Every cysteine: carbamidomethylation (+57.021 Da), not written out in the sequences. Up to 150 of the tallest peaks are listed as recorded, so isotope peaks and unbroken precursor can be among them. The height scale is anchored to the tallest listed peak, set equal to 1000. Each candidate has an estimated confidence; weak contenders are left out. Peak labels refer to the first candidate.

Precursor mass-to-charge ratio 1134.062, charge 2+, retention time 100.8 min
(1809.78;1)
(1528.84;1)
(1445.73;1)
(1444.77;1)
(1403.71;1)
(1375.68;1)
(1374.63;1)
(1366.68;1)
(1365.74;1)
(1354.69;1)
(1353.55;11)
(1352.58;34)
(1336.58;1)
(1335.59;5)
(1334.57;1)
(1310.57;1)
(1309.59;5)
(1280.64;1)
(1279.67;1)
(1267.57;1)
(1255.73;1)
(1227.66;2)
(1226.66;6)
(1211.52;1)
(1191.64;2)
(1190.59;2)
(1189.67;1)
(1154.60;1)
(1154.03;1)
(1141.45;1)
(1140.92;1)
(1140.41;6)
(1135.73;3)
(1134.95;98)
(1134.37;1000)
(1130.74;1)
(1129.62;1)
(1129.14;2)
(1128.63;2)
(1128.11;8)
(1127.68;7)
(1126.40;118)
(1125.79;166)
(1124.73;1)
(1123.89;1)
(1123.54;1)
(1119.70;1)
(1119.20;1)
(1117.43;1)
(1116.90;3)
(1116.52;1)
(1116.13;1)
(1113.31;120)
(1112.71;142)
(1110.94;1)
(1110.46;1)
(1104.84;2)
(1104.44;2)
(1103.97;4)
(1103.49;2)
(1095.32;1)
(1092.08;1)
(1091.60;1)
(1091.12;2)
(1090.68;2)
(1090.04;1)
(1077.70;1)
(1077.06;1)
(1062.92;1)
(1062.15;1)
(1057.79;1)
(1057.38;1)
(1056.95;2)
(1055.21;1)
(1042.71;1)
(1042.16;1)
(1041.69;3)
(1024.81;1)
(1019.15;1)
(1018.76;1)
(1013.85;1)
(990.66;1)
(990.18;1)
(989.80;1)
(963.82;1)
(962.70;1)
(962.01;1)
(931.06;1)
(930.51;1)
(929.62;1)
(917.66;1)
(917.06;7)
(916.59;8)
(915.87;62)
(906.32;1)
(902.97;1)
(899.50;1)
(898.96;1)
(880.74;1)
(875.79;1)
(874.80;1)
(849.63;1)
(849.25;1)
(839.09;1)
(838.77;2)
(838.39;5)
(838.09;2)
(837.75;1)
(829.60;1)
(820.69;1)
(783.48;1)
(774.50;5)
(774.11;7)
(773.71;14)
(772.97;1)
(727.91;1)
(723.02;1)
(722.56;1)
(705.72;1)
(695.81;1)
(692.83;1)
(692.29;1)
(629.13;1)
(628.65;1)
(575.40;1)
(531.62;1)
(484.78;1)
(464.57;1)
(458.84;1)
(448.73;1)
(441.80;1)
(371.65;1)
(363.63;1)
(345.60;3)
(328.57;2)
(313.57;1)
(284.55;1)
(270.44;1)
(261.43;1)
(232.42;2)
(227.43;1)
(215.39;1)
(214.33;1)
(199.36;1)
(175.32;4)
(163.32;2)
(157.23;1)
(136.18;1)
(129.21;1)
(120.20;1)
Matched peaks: 175.32 is y1, 773.71 is y14++, 838.39 is y15++, 915.87 is y9, 1041.69 is b8, 1112.71 is a9, 1127.68 is y11, 1140.41 is b9, 1226.66 is y12, 1227.66 is y12 13C, 1335.59 is b11-NH3, 1336.58 is b11-NH3 13C, 1352.58 is b11, 1353.55 is b11 13C
Peptide call: (+43.01)-TSMTEEYRVPDGMVGLIIGR (confidence 30%)

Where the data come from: Source species: Homo sapiens. Protease: trypsin. The mass spectrometer used was Orbitrap Fusion Lumos, with HCD as the fragmentation method. Fragment masses are of low resolution, good to about 0.5 m/z.